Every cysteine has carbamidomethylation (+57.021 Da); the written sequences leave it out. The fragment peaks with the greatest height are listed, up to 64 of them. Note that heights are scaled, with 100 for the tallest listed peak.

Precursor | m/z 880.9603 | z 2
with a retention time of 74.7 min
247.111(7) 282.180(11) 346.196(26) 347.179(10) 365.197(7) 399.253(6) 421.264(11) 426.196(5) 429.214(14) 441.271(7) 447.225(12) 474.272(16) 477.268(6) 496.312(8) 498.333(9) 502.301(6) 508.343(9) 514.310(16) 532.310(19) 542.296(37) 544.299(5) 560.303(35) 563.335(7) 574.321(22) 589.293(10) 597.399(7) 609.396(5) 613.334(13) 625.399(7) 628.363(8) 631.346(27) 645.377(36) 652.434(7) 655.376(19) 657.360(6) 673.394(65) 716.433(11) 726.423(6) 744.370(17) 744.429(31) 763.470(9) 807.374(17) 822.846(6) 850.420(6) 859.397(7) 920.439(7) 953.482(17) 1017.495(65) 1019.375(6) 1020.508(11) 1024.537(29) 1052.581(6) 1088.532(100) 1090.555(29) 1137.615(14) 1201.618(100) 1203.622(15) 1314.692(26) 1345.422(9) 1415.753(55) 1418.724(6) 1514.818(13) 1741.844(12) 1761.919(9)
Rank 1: M(ox)VVTLIAPIAM(ox)DEGLR
Est. probability: 0.99
Molecular formula: C76H133N19O24S2; Theoretical neutral mass: 1759.9212 Da; Precursor mass error: -8.6 ppm; Matched intensity: 63%; Order not fixed by the main ion series: M1-V2, A10-M11, E13-R16
Peak annotations: b2 at 247.111, b3-CH4SO at 282.180, b4-H2O at 429.214, b4 at 447.225, y4 at 474.272, b5-CH4SO at 496.312, a5 at 532.310, b5-H2O at 542.296, b5 at 560.303, y5 at 589.293, b6-CH4SO at 609.396, b6-H2O at 655.376, b6 at 673.394, a7 at 716.433, b7-H2O at 726.423, b7 at 744.429, y7 at 807.374, y8 at 920.439, y9 at 1017.495, y10-CH4SO at 1024.537, y10 at 1088.532, y11-CH4SO at 1137.615, y11 at 1201.618, y12 at 1314.692, y13 at 1415.753, y14 at 1514.818

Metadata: The peptides come from proteins digested with trypsin. Run on timsTOF Pro.